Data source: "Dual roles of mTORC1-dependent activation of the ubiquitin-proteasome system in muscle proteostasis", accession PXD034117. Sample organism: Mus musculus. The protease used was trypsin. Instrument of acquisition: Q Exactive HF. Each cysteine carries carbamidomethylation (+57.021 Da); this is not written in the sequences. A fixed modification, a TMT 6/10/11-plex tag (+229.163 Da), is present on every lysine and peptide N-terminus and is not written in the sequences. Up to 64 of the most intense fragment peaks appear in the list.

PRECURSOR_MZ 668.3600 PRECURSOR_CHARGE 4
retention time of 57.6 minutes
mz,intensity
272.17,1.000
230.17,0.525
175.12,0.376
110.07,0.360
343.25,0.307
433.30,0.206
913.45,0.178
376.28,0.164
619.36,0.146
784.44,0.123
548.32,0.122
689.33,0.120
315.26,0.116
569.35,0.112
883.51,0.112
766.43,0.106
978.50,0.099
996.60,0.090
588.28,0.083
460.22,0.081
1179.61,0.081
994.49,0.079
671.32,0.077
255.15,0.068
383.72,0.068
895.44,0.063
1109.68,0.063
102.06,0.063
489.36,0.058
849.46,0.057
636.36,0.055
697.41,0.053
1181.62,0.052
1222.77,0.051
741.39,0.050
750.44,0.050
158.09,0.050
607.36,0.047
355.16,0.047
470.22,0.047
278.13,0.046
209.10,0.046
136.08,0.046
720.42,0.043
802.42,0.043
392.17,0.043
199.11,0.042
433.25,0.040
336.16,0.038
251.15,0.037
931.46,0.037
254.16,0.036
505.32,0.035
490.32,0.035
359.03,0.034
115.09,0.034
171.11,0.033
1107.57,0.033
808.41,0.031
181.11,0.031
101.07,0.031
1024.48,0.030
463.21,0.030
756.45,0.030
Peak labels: y1 376.28 | y2 433.30 | y3 548.32 | y4 619.36 | b2 460.22 | b3 588.28 | b4 689.33 | b5 802.42 | b6 931.46 | b12++ 913.45 | b4-H2O 671.32 | int. DKY 636.36 | Imm-Q 101.07 | Imm-E 102.06 | Imm-Y 136.08 | intact tag 230.17
Possible peptides:
1) DDQTLESGDKYDIIADGK, probability 0.99
Elemental formula: C107[13C]12H191N24[15N]3O41
Calculated monoisotopic mass: 2669.4004 Da
Protein: Titin (Ttn, A2ASS6)
Taxon: Mus musculus